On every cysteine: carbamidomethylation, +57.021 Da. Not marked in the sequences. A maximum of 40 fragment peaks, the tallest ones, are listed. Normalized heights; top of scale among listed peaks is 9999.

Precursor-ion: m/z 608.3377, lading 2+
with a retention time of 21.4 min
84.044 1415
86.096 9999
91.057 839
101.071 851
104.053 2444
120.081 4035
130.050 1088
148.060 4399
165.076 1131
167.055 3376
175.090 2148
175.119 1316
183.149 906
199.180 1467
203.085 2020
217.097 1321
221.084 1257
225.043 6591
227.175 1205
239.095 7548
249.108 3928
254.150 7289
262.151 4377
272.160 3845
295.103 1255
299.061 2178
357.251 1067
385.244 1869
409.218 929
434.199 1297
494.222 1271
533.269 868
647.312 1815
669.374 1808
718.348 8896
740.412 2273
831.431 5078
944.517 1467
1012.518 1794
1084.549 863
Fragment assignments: 175.119 = y1 +R; 262.151 = y2 +S; 434.199 = y4 +GD; 533.269 = y5 +V; 647.312 = y6 +N; 718.348 = y7 +A; 831.431 = y8 +I; 944.517 = y9 +L; 272.160 = b3 +GTL; 385.244 = b4 +L; 254.150 = b3-H2O; 357.251 = a4; 199.180 = int(LL-CO); 227.175 = int(LL); 86.096 = imm(L/I)
Sequence: GTLLIANVGDSR
Certainty: 99%
Mods: none | Monoisotopic mass: 1214.6619 Da | Matched intensity: 47% | Backbone bonds with an ion: 8 of 11 | Measured neutral mass: 1214.661 Da
Probable co-eluting peptide: MAGSQAFLAYR/2 at m/z 607.80, with 203.085 = b2; 409.218 = y3; 669.374 = y5; 740.412 = y6; 1012.518 = y9

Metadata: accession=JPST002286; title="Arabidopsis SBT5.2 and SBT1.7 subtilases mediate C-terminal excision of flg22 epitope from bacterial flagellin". Digestion of the proteins employed trypsin. The instrument in this experiment was Q Exactive; ions were fragmented by HCD.